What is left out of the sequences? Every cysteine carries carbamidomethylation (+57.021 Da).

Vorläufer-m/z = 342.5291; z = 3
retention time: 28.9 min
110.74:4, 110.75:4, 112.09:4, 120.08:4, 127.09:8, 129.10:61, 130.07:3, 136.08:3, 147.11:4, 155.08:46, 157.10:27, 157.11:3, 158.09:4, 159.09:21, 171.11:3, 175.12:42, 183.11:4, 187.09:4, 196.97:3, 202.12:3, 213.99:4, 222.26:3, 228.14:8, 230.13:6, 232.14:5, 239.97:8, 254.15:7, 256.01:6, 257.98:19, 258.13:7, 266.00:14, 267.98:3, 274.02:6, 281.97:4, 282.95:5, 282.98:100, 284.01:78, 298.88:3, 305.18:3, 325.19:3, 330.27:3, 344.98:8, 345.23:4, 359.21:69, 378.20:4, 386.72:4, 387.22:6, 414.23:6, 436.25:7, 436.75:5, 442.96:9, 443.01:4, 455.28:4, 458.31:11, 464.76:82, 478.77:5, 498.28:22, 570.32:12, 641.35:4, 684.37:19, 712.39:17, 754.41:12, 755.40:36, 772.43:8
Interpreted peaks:
112.09,R-17 immonium
127.09,a2
129.10,int(GV-28)
155.08,b2
157.10,int(GV)
157.11,y1-18
158.09,y1-17
159.09,W immonium
171.11,int(VA)
175.12,y1
228.14,int(GVA)
230.13,int(AW-28)
254.15,b3
258.13,int(AW)
325.19,b4
359.21,y3
378.20,y6-17(2+)
386.72,y6(2+)
414.23,int(AWR)
436.25,y7(2+)
464.76,y8(2+)
498.28,y4-17
684.37,y5-17
755.40,y6-17
772.43,y6
Proposed sequence: PGVAWRPSR (99%)
Molecular formula: C46H72N16O11; Calculated mass: 1024.5566 Da; Error: +8.6 ppm; Intensity explained: 56%; Cleavages seen: 6 of 8; Source protein: Surfeit locus protein 1 (SURF1, Q15526); Location: 35-43; Organism: Homo sapiens; Measured neutral mass: 1024.565 Da; Stretches of unproven order: W5-R6, P7-S8

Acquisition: The sample derives from Homo sapiens. Protease: trypsin. Fragmentation = HCD.